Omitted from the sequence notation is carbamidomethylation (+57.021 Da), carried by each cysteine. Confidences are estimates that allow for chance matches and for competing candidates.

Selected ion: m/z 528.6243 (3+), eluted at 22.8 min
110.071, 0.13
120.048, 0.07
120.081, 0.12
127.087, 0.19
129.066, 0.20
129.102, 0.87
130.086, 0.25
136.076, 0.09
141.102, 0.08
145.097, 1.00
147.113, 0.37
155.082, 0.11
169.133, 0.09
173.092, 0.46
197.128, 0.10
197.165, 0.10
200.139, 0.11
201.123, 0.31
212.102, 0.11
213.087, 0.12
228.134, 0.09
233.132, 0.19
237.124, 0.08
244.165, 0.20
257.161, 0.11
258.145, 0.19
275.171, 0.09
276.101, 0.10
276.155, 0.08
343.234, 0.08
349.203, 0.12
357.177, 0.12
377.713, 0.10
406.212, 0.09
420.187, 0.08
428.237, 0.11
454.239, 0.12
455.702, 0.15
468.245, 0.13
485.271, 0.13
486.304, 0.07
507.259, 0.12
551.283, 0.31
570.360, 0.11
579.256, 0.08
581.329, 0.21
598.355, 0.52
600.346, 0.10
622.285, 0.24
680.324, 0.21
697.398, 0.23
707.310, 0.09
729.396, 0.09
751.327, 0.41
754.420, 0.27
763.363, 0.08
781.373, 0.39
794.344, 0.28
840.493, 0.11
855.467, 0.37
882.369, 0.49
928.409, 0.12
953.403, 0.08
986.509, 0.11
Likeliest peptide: KIENIMTGPNNKPK
Match confidence: 0.99
PTMs: none | Cleavages seen: 9 of 13 | From protein: Peptidyl-prolyl cis-trans isomerase (PPIH, A0A671TJ79)
Peak identities: 147.113 [y1] | 244.165 [y2] | 486.304 [y4] | 600.346 [y5] | 697.398 [y6] | 349.203 [y6^2] | 754.420 [y7] | 377.713 [y7^2] | 855.467 [y8] | 428.237 [y8^2] | 986.509 [y9] | 485.271 [b4] | 598.355 [b5] | 729.396 [b6] | 129.102 [y1-18] | 130.086 [y1-17] | 468.245 [b4-17] | 581.329 [b5-17] | 343.234 [a3] | 570.360 [a5] | 357.177 [int(IEN)] | 454.239 [int(PNNK)]
Probably mixed in: TAMEDTMQK [z=2] - 173.092 [b2] | 275.171 [y2] | 406.212 [y3] | 507.259 [y4] | 622.285 [y5] | 751.327 [y6] | 882.369 [y7] | 953.403 [y8]

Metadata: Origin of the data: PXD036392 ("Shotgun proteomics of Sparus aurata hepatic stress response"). The sample is from Sparus aurata. Sample details: material: liver; trial: overcrowding; time: 54 days. The enzyme used for digestion was trypsin. Spectra from Q Exactive.